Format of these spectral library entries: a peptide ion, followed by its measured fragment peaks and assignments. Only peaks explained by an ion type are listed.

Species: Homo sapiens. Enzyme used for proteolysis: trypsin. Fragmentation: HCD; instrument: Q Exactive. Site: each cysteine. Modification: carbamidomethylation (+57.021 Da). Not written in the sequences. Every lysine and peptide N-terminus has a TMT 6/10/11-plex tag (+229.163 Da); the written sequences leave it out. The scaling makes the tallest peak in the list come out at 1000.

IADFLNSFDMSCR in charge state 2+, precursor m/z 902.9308
120.081/104 [imm(F)]
158.093/73 [y1-NH3]
175.119/217 [y1]
230.171/1000 [tag ion]
248.070/69 [int(SC)]
315.260/339 [a1]
318.124/126 [y2-NH3]
343.255/353 [b1]
405.156/78 [y3-NH3]
414.292/150 [b2]
422.182/77 [y3]
529.319/792 [b3]
536.196/62 [y4-NH3]
553.223/755 [y4]
648.393/55 [a4]
668.251/56 [y5]
676.388/319 [b4]
789.472/184 [b5]
972.539/52 [b7-H2O]
990.550/71 [b7]
999.372/81 [y8-NH3]
1016.394/125 [y8]
1129.477/95 [y9]
1252.642/179 [b9]
1276.546/426 [y10]
1391.572/102 [y11]
1462.610/222 [y12]
Conf.: 0.99